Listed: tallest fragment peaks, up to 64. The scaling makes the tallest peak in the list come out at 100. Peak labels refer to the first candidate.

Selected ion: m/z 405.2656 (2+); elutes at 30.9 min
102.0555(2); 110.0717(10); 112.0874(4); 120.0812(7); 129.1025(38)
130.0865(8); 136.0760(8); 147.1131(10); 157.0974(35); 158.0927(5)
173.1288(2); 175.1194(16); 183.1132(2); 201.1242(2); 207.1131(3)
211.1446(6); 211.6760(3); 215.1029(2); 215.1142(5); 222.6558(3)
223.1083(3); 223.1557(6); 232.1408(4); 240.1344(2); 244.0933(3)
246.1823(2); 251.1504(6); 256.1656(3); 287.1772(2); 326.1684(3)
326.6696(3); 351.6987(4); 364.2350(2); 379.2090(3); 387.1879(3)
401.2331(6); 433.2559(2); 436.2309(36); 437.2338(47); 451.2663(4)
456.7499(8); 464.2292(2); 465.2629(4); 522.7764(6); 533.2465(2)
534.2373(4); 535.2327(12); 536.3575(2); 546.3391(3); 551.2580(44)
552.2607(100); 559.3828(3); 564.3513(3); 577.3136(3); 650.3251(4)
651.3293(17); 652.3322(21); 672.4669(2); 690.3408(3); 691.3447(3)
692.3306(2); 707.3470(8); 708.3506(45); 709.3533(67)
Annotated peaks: 147.1131 y1+ +K; 246.1823 y2+ +V; 559.3828 y5+ +LSL; 672.4669 y6+ +L; 251.1504 b2+ +HL; 364.2350 b3+ +L; 451.2663 b4+ +S; 564.3513 b5+ +L; 129.1025 y1-H2O+; 130.0865 y1-NH3+; 433.2559 b4-H2O+; 546.3391 b5-H2O+; 223.1557 a2+; 536.3575 a5+; 110.0717 imm. H
Best candidate: HLLSLVK
Confidence in the match: very likely
Modified residues: none | Theoretical neutral mass: 808.5171 Da | Error: -0.5 ppm | Protein match: WD repeat- and FYVE domain-containing protein 4 (Wdfy4, E9Q2M9) | Neutral mass: 808.517 Da

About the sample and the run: In terms of species, the sample is from Mus musculus. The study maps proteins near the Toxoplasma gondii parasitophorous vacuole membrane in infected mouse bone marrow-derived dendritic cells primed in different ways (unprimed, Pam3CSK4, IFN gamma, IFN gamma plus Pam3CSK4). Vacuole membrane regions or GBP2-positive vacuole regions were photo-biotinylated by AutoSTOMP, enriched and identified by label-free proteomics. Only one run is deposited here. Experimental condition: strain: T. gondii ME49 expressing GFP and luciferase; material: bone marrow-derived dendritic cells; treatment: Toxoplasma gondii infection; time: 2 h post-infection. The peptides result from digestion with trypsin. Fragmentation: HCD; instrument: Q Exactive HF.